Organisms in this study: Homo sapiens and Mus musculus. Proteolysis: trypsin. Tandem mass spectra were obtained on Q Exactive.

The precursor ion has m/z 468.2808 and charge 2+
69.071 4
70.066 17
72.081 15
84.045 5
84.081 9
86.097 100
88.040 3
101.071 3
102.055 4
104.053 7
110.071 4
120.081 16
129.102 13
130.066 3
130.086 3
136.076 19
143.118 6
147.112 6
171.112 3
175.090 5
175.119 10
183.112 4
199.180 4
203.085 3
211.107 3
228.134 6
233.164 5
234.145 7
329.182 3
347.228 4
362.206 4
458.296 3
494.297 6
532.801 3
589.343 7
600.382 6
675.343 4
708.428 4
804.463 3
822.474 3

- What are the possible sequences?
  INTIFISK (prob. 0.99)

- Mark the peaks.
  84.081 [imm K-NH3]; 86.097 [imm L/I]; 120.081 [imm F]; 129.102 [y1-H2O]; 130.086 [y1-NH3]; 147.112 [y1]; 211.107 [b2-NH3]; 228.134 [b2]; 234.145 [y2]; 329.182 [b3]; 347.228 [y3]; 362.206 [int TIF]; 494.297 [y4]; 708.428 [y6]; 804.463 [y7-H2O]; 822.474 [y7]

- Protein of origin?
  General transcription and DNA repair factor IIH helicase/translocase subunit XPB (ERCC3, P19447, Homo sapiens), residues 602 to 609 (other genes whose proteins hold it: 1).